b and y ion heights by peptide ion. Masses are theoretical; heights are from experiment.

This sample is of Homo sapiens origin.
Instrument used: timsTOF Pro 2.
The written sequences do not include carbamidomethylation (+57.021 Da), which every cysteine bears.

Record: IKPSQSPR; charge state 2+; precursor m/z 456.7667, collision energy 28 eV
  242.186 ... 59 (b(2))
  339.239 ... 73 (b(3))
  487.262 ... 44 (y(4))
  574.294 ... 109 (y(5))
  671.347 ... 1000 (y(6))
  799.442 ... 36 (y(7))

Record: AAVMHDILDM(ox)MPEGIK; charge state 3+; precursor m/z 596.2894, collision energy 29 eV
  272.160 ... 792 (y(5)++)
  313.142 ... 1000 (b(6)++)
  411.198 ... 488 (y(7)++)
  446.261 ... 122 (y(4))
  483.739 ... 183 (b(9)++)
  525.254 ... 756 (y(9)++)
  543.314 ... 659 (y(5))
  557.257 ... 671 (b(10)++)
  622.777 ... 756 (b(11)++)
  625.276 ... 817 (b(6))
  674.354 ... 488 (y(6))
  707.839 ... 402 (y(12)++)
  738.360 ... 708 (b(7))
  821.390 ... 281 (y(7))
  822.893 ... 390 (y(14)++)
  851.444 ... 305 (b(8))
  858.412 ... 549 (y(15)++)
  936.417 ... 122 (y(8))
  966.471 ... 305 (b(9))

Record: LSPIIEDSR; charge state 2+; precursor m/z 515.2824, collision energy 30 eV
  262.151 ... 300 (y(2))
  298.176 ... 46 (b(3))
  377.178 ... 92 (y(3))
  506.221 ... 219 (y(4))
  524.344 ... 104 (b(5))
  619.305 ... 1000 (y(5))
  732.389 ... 461 (y(6))
  829.441 ... 331 (y(7))
  916.473 ... 127 (y(8))

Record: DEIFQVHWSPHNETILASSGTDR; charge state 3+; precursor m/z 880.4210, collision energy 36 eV
  245.077 ... 417 (b(2))
  290.146 ... 505 (y(2))
  358.161 ... 680 (b(3))
  391.194 ... 650 (y(3))
  448.215 ... 485 (y(4))
  505.229 ... 437 (b(4))
  528.251 ... 233 (b(8)++)
  535.247 ... 718 (y(5))
  571.767 ... 427 (b(9)++)
  622.279 ... 1000 (y(6))
  633.288 ... 408 (b(5))
  688.823 ... 563 (b(11)++)
  693.316 ... 874 (y(7))
  700.842 ... 408 (y(13)++)
  732.356 ... 495 (b(6))
  745.844 ... 650 (b(12)++)
  749.368 ... 815 (y(14)++)
  792.884 ... 583 (y(15)++)
  806.400 ... 942 (y(8))
  810.365 ... 485 (b(13)++)
  860.889 ... 573 (b(14)++)
  869.415 ... 398 (b(7))
  885.924 ... 573 (y(16)++)
  917.431 ... 874 (b(15)++)
  919.484 ... 350 (y(9))
  954.453 ... 650 (y(17)++)
  973.973 ... 466 (b(16)++)
  1003.988 ... 311 (y(18)++)
  1009.492 ... 835 (b(17)++)
  1020.532 ... 660 (y(10))
  1053.008 ... 466 (b(18)++)
  1055.495 ... 262 (b(8))
  1068.017 ... 243 (y(19)++)
  1096.524 ... 204 (b(19)++)
  1141.551 ... 456 (y(20)++)
  1142.526 ... 117 (b(9))
  1149.575 ... 117 (y(11))
  1376.638 ... 427 (b(11))
  1584.761 ... 223 (y(15))

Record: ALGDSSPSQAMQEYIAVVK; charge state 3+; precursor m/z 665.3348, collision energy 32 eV
  242.150 ... 423 (b(3))
  246.181 ... 443 (y(2))
  345.250 ... 247 (y(3))
  357.177 ... 299 (b(4))
  416.287 ... 649 (y(4))
  444.209 ... 144 (b(5))
  475.271 ... 629 (y(8)++)
  529.371 ... 938 (y(5))
  531.241 ... 557 (b(6))
  540.792 ... 474 (y(9)++)
  576.310 ... 113 (y(10)++)
  628.294 ... 433 (b(7))
  683.855 ... 124 (y(12)++)
  692.434 ... 134 (y(6))
  715.326 ... 247 (b(8))
  732.382 ... 1000 (y(13)++)
  821.477 ... 629 (y(7))
  843.384 ... 103 (b(9))
  914.421 ... 660 (b(10))
  949.535 ... 134 (y(8))
  1080.576 ... 258 (y(9))

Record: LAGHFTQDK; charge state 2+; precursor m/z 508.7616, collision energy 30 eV
  390.198 ... 927 (y(3))
  491.246 ... 951 (y(4))
  627.325 ... 683 (b(6))
  638.314 ... 1000 (y(5))
  775.373 ... 854 (y(6))
  832.395 ... 537 (y(7))

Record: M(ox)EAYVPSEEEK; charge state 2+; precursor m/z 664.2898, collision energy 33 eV
  534.241 ... 1000 (y(4))
  610.254 ... 600 (b(5))
  718.325 ... 540 (y(6))
  794.339 ... 700 (b(7))
  817.394 ... 240 (y(7))
  1180.537 ... 480 (y(10))